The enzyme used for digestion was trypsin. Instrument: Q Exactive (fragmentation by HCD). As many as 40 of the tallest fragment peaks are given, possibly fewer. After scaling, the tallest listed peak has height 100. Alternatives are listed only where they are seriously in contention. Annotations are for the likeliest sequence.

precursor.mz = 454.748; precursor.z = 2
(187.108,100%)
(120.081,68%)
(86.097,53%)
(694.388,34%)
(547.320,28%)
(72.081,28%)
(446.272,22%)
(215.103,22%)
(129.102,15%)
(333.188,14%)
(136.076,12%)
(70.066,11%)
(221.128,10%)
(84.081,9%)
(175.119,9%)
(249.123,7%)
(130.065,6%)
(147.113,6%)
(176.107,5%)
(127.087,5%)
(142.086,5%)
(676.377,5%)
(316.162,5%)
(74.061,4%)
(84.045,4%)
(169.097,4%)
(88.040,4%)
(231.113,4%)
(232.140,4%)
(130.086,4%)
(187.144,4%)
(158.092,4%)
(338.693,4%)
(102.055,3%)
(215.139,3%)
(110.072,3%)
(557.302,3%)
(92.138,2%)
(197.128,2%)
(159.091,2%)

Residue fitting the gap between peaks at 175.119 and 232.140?
Measured gap 57.021 versus residue mass 57.021: a match to glycine (G).

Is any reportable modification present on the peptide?
No modification to report.

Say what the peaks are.
- y1, 175.12
- y2, 232.14
- y3, 333.19
- y4, 446.27
- y5, 547.32
- y6, 694.39
- b2, 215.10
- y1-17, 158.09
- y3-17, 316.16
- y6-18, 676.38
- y6-18^2+, 338.69
- a1, 88.04
- a2, 187.11
- internal TI-28, 187.14
- internal TI-18, 197.13
- internal TI, 215.14
- internal FT-28, 221.13
- internal FT-18, 231.11
- internal FT, 249.12
- imm(V), 72.08
- imm(T), 74.06
- imm(L/I), 86.10
- imm(F), 120.08

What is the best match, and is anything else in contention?
  DVFTITGR (99%)

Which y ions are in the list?
y1, y2, y3, y4, y5 and y6.

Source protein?
Elongation factor Tu (tuf, A3DJ00, Acetivibrio thermocellus), residues 222 to 229; the same sequence is also encoded elsewhere (other genes: 1).

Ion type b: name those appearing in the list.
b2.

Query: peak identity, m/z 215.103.
The ion at m/z 215.103 is b2, corresponding to the first 2 residues (DV), charge 1+.